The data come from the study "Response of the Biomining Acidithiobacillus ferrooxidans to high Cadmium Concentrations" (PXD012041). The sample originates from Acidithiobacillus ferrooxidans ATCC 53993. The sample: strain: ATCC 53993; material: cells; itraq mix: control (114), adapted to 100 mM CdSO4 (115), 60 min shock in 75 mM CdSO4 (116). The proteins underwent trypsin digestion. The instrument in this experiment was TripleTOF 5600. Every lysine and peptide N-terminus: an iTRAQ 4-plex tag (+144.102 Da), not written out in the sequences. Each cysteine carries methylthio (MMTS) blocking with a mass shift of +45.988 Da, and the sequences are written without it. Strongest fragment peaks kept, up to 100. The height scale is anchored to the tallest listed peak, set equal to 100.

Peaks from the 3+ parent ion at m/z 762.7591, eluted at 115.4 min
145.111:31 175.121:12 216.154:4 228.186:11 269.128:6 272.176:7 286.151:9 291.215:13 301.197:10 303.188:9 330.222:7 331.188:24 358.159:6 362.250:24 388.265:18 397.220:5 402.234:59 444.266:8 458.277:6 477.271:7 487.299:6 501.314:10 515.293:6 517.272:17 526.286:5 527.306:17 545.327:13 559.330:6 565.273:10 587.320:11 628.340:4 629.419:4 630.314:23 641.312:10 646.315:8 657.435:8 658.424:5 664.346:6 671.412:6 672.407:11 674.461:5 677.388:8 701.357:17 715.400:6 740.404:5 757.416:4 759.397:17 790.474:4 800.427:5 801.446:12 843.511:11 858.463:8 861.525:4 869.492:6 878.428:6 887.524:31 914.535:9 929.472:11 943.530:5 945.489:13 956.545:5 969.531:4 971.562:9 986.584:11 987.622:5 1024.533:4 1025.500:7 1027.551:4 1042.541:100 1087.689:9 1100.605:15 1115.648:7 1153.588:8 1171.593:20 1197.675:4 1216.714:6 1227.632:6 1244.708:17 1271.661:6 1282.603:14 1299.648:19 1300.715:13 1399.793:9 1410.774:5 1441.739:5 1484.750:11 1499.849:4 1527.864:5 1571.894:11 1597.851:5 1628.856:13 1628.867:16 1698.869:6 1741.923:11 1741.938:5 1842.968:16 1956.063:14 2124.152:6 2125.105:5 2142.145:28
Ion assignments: {"y7": 887.524, "y2": 362.250, "b5": 630.314, "b6": 701.357, "b10": 1300.715, "y1": 291.215, "b8": 929.472, "y8": 986.584, "y16++": 971.562, "b11": 1399.793, "y7++": 444.266, "y5": 677.388, "y3": 477.271, "a4": 487.299, "b4": 515.293, "b7": 800.427, "b12-NH3++": 740.404, "y6": 790.474}
Assignment: AEGIDAVEVKVPLSIDAK (90%)
PTMs: only the fixed ones; Chemical formula: C94[13C]9H176N23[15N]3O31; Calculated monoisotopic mass: 2285.3208 Da; Mass error: -28.5 ppm; Intensity explained: 19%; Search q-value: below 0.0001; Observed mass: 2285.255 Da; Residues whose order the peaks leave open: A1-E2, G3-I4, V9-K10, S14-I15